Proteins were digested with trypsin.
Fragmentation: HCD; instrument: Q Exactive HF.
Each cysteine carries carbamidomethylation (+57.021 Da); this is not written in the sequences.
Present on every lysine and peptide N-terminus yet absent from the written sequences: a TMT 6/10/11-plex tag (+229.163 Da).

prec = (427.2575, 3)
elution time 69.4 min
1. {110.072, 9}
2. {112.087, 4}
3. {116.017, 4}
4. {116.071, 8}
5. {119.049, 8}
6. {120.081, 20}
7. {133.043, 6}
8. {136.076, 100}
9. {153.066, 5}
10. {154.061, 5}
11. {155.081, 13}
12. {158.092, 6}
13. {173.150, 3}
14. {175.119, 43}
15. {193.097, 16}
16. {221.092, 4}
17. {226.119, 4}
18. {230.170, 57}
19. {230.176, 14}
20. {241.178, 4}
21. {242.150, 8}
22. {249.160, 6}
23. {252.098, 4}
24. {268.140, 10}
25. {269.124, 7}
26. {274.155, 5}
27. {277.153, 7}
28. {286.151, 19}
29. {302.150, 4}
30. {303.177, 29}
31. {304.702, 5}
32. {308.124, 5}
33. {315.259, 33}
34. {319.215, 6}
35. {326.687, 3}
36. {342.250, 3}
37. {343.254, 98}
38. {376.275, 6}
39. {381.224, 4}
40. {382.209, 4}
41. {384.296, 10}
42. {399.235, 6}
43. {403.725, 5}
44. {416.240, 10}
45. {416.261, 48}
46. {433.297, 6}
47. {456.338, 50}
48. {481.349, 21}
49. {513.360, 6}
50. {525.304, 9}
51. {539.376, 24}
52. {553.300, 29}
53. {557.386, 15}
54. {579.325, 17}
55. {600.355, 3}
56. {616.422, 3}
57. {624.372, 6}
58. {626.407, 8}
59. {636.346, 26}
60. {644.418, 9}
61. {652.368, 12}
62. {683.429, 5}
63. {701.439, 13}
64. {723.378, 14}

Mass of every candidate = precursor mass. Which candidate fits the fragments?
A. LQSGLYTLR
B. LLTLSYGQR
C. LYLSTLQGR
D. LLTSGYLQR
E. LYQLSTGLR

The answer is D, LLTSGYLQR. b and y ions that find a matching peak: 2 for A, 6 for B, 2 for C, 11 for D and 2 for E.

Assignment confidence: 0.99
Explained peaks: 112.087 is Imm-R-NH3, 136.076 is Imm-Y, 158.092 is y1-NH3, 175.119 is y1, 193.097 is GY-CO internal, 221.092 is GY internal, 230.170 is whole tag, 242.150 is LQ internal, 249.160 is YL-CO internal, 277.153 is YL internal, 286.151 is y2-NH3, 303.177 is y2, 308.124 is SGY internal, 315.259 is a1, 343.254 is b1, 399.235 is y3-NH3, 416.261 is y3, 456.338 is b2, 539.376 is b3-H2O, 557.386 is b3, 579.325 is y4, 616.422 is a4, 626.407 is b4-H2O, 636.346 is y5, 644.418 is b4, 683.429 is b5-H2O, 701.439 is b5, 723.378 is y6